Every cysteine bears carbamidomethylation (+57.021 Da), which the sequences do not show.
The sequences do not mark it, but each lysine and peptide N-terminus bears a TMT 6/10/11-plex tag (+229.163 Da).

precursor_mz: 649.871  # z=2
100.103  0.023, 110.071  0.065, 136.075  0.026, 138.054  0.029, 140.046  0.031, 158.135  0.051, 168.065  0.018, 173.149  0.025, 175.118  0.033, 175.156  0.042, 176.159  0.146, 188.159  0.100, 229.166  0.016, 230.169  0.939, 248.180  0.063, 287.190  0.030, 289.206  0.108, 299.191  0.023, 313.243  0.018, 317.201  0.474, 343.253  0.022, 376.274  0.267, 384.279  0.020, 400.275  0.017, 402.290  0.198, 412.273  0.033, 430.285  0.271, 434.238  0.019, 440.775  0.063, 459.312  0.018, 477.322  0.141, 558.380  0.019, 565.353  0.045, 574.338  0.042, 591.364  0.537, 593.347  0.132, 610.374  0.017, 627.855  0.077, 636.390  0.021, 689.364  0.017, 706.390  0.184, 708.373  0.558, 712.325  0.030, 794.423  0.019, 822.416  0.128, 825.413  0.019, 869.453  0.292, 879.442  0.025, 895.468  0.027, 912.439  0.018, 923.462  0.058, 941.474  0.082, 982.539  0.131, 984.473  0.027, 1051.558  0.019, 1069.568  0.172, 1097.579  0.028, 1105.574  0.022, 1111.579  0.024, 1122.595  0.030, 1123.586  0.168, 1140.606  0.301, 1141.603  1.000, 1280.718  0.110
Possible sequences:
#1 SIYDNTK, 0.99
PTMs: only the fixed ones
Elemental formula: C52[13C]8H97N11[15N]2O18
Theoretical neutral mass: 1297.7284 Da
Share of listed intensity explained: 60%
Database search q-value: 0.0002
From protein: Calcium-transporting ATPase (NEMVEDRAFT_v1g160437, A7RM93)
Species: Nematostella vectensis
Precursor neutral mass: 1297.727 Da
Order taken from the database: none
Ion assignments:
100.103  0.023 <unknown>, 110.071  0.065 <unknown>, 136.075  0.026 <immonium Y>, 138.054  0.029 <unknown>, 140.046  0.031 <unknown>, 158.135  0.051 <unknown>, 168.065  0.018 <unknown>, 173.149  0.025 <unknown>, 175.118  0.033 <unknown>, 175.156  0.042 <unknown>, 176.159  0.146 <unknown>, 188.159  0.100 <unknown>, 229.166  0.016 <unknown>, 230.169  0.939 <tag ion>, 248.180  0.063 <unknown>, 287.190  0.030 <unknown>, 289.206  0.108 <a1>, 299.191  0.023 <unknown>, 313.243  0.018 <unknown>, 317.201  0.474 <b1>, 343.253  0.022 <unknown>, 376.274  0.267 <y1>, 384.279  0.020 <unknown>, 400.275  0.017 <unknown>, 402.290  0.198 <a2>, 412.273  0.033 <b2-H2O>, 430.285  0.271 <b2>, 434.238  0.019 <unknown>, 440.775  0.063 <unknown>, 459.312  0.018 <y2-H2O>, 477.322  0.141 <y2>, 558.380  0.019 <unknown>, 565.353  0.045 <a3>, 574.338  0.042 <y3-NH3>, 591.364  0.537 <y3>, 593.347  0.132 <b3>, 610.374  0.017 <unknown>, 627.855  0.077 <unknown>, 636.390  0.021 <unknown>, 689.364  0.017 <y4-NH3>, 706.390  0.184 <y4>, 708.373  0.558 <b4>, 712.325  0.030 <unknown>, 794.423  0.019 <a5>, 822.416  0.128 <b5>, 825.413  0.019 <unknown>, 869.453  0.292 <y5>, 879.442  0.025 <unknown>, 895.468  0.027 <a6>, 912.439  0.018 <unknown>, 923.462  0.058 <b6>, 941.474  0.082 <unknown>, 982.539  0.131 <y6>, 984.473  0.027 <unknown>, 1051.558  0.019 <unknown>, 1069.568  0.172 <unknown>, 1097.579  0.028 <unknown>, 1105.574  0.022 <unknown>, 1111.579  0.024 <unknown>, 1122.595  0.030 <unknown>, 1123.586  0.168 <unknown>, 1140.606  0.301 <unknown>, 1141.603  1.000 <unknown>, 1280.718  0.110 <unknown>

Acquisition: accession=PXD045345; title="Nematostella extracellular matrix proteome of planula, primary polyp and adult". Biological source: Nematostella vectensis. The sample: material: decellularized mesoglea (extracellular matrix). Protease: trypsin. What were the spectra measured on? Q Exactive.